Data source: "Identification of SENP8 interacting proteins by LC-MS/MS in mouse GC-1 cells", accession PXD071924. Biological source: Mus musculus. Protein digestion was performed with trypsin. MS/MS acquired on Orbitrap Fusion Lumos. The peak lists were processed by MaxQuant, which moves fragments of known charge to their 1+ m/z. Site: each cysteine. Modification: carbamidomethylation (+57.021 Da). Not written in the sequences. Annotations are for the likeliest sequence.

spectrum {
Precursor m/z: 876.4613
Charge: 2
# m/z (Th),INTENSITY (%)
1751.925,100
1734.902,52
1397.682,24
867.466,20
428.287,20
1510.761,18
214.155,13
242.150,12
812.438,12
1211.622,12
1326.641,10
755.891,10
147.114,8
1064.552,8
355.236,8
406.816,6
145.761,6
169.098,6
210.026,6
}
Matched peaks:
147.114 → y1 +K
428.287 → y4 +PAI
1064.552 → y9
1211.622 → y10 +F
1326.641 → y11 +D
1397.682 → y12 +A
1510.761 → y13 +L
755.891 → y13++
812.438 → y14++ +L
242.150 → b2 +QL
355.236 → b3 +L
214.155 → a2
867.466 → prec-H2O++
1751.925 → prec
169.098 → int PA
ID: QLLADFSCNKFPAIK, probability 0.99
Modifications: only the fixed ones | Precursor mass error: +0.2 ppm | Intensity explained: 80% | Bonds covered: 8 of 14 | Protein match: Protein-glutamine gamma-glutamyltransferase E (Tgm3, Q08189) | Protein positions: 670-684 | Species: Mus musculus | Observed mass: 1750.908 Da | Residues the ladder does not order: S7-F11, P12-I14